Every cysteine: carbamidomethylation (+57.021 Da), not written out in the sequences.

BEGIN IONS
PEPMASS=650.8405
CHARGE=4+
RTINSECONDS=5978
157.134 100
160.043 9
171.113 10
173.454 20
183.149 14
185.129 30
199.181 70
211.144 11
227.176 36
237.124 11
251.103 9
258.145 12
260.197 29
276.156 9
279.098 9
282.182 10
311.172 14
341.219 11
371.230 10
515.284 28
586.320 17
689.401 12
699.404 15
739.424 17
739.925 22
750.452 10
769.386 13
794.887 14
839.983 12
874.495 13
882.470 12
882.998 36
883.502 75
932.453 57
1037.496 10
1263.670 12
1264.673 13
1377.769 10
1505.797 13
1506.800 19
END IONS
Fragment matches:
932.453 → y8
794.887 → y14(2+)
227.176 → b2 +IL
341.219 → b3 +N
750.452 → b7
199.181 → a2
311.172 → internal NVP
Interpretation: ILNVPNVYVGIEDNKPEAIESMR - tentative
Neutral mass: 2599.333 Da

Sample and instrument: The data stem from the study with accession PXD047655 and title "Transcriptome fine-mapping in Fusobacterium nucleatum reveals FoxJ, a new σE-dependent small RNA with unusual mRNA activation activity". The biological source of the sample is Fusobacterium nucleatum subsp. nucleatum ATCC 23726. The sample: strain: ATCC 23726; material: cells; genome: NZ_CP028109.1. Proteolytic enzyme: trypsin. For these measurements the instrument was Orbitrap Fusion and fragmentation was done by HCD.